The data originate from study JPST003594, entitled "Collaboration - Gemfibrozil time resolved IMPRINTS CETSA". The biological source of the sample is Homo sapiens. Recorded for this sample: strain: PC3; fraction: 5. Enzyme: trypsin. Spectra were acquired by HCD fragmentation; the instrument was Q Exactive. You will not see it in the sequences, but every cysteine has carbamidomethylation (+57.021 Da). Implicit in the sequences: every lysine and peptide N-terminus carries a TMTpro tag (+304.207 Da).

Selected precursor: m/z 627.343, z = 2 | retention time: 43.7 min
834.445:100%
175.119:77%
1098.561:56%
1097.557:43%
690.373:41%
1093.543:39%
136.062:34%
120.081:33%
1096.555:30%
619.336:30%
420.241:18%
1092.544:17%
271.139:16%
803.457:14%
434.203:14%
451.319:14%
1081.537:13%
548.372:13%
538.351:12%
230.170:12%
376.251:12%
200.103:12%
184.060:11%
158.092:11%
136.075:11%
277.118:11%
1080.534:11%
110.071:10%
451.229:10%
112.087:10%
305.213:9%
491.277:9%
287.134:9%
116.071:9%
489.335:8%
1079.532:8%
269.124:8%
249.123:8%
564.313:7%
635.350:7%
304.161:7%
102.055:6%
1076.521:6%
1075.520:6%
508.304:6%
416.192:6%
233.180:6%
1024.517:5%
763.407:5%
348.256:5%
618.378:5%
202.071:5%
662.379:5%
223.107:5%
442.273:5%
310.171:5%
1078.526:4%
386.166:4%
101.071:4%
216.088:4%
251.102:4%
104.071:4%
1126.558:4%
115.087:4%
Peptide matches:
1) DAQAIFER, 99%
Mods: only the fixed ones
Theoretical neutral mass: 1252.6736 Da
Explained intensity: 50%
Bond coverage: 7 of 7
Protein match: E3 ubiquitin-protein ligase RNF113A (RNF113A, O15541)
Precursor neutral mass: 1252.671 Da
Order taken from the database: none
Matched peaks: 175.12 is y1; 304.16 is y2; 451.23 is y3; 564.31 is y4; 635.35 is y5; 763.41 is y6; 834.45 is y7; 420.24 is b1; 491.28 is b2; 619.34 is b3; 690.37 is b4; 803.46 is b5; 158.09 is y1-NH3; 287.13 is y2-NH3; 434.20 is y3-NH3; 662.38 is a4; 200.10 is AQ internal; 249.12 is FE-CO internal; 271.14 is AQA internal; 277.12 is FE internal; 101.07 is imm. Q; 102.06 is imm. E; 112.09 is imm. R-NH3; 120.08 is imm. F; 305.21 is whole tag